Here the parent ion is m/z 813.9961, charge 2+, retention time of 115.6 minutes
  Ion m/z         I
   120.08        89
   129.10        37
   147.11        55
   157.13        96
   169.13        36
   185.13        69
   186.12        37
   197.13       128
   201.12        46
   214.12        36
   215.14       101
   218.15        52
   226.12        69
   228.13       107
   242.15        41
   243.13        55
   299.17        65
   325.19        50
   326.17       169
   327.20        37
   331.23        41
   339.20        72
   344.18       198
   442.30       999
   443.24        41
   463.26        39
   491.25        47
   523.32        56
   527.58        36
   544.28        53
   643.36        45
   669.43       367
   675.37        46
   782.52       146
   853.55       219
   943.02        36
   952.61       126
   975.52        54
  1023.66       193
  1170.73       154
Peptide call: ITELFAVALPQLLAK [almost certain, 99%]
Mass error: +1.2 ppm; Backbone bonds with an ion: 11 of 14; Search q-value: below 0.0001; Protein: Cohesin subunit SA-2 (Stag2, O35638); Protein positions: 563-577; Protein's organism: Mus musculus; Residues whose order the peaks leave open: I1-T2, P10-L12
Fragment ions: 120.08 (Imm-F) | 129.10 (y1-H2O) | 147.11 (y1) | 157.13 (int(AL-CO)) | 185.13 (int(AL)) | 197.13 (b2-H2O) | 201.12 (y2-NH3) | 215.14 (b2) | 218.15 (y2) | 226.12 (int(PQ)) | 242.15 (int(QL)) | 243.13 (int(EL)) | 326.17 (b3-H2O) | 331.23 (y3) | 339.20 (int(LPQ)) | 344.18 (b3) | 491.25 (int(TELF)) | 523.32 (int(PQLLA)) | 669.43 (y6) | 675.37 (b6) | 782.52 (y7) | 853.55 (y8) | 952.61 (y9) | 1023.66 (y10) | 1170.73 (y11)

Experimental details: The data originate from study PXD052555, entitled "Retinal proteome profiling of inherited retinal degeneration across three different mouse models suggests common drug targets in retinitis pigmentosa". In terms of species, the sample is from Mus musculus. Retinal proteomes of inherited retinal degeneration mouse models were compared with age- and sex-matched wild-type mice to find shared disease pathways and possible drug targets in retinitis pigmentosa. This set holds the rd10 cohort reared in darkness to postnatal day 28, then moved to cyclic light and sampled at postnatal day 38, with 6 rd10 and 6 wild-type retinas analysed by data-dependent acquisition. Sample details: material: retina; genotype: wild type; health: healthy; time: postnatal day 38; setting: dark rearing to postnatal day 28, then cyclic light rearing for 9 days; sex: male. Proteins were digested with trypsin. Data were collected with HCD fragmentation on Q Exactive.